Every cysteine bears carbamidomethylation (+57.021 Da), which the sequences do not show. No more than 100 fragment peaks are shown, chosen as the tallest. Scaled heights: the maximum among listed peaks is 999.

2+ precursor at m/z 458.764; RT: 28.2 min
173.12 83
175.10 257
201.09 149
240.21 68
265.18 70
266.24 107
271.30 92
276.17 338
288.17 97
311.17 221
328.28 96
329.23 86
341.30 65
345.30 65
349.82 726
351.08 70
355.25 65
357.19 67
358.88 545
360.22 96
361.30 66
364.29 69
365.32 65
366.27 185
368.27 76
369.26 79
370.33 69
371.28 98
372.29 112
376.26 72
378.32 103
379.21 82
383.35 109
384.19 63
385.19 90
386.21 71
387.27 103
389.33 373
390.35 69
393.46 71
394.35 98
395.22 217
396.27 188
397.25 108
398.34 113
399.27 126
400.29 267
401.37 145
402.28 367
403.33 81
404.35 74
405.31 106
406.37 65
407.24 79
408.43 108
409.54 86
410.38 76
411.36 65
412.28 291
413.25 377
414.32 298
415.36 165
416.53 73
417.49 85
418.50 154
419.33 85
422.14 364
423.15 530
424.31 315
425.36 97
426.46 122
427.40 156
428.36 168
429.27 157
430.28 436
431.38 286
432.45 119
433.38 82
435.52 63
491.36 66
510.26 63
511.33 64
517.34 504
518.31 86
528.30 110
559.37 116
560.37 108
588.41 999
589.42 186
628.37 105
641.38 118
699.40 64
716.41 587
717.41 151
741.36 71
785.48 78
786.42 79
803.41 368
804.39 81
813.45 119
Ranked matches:
  ISQAQITR (99%)
Molecular formula: C38H69N13O13; Monoisotopic mass: 915.5138 Da; Bond coverage: 7 of 7; From protein: Poly [ADP-ribose] polymerase (TCDM_07478, V5BIU4); Order not fixed by the main ion series: none
Labelled peaks:
m/z 175.10: y1
m/z 276.17: y2
m/z 389.33: y3
m/z 517.34: y4
m/z 588.41: y5
m/z 716.41: y6
m/z 358.88: y6^2
m/z 803.41: y7
m/z 402.28: y7^2
m/z 201.09: b2
m/z 329.23: b3
m/z 400.29: b4
m/z 528.30: b5
m/z 641.38: b6
m/z 371.28: y3-H2O
m/z 699.40: y6-NH3
m/z 785.48: y7-H2O
m/z 786.42: y7-NH3
m/z 311.17: b3-H2O
m/z 510.26: b5-H2O
m/z 511.33: b5-NH3
m/z 173.12: a2
m/z 372.29: y3-NH3 or a4
m/z 390.35: y3 13C
m/z 518.31: y4 13C
m/z 589.42: y5 13C
m/z 717.41: y6 13C
m/z 804.39: y7 13C

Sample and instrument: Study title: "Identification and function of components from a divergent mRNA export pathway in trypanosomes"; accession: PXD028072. Species: Trypanosoma cruzi Dm28c. Sample conditions: strain: Dm28c; genotype: wild type. Peptides were produced with trypsin as the protease. Tandem mass spectra were obtained on LTQ Orbitrap XL ETD. Fragment m/z values are accurate only to about 0.5.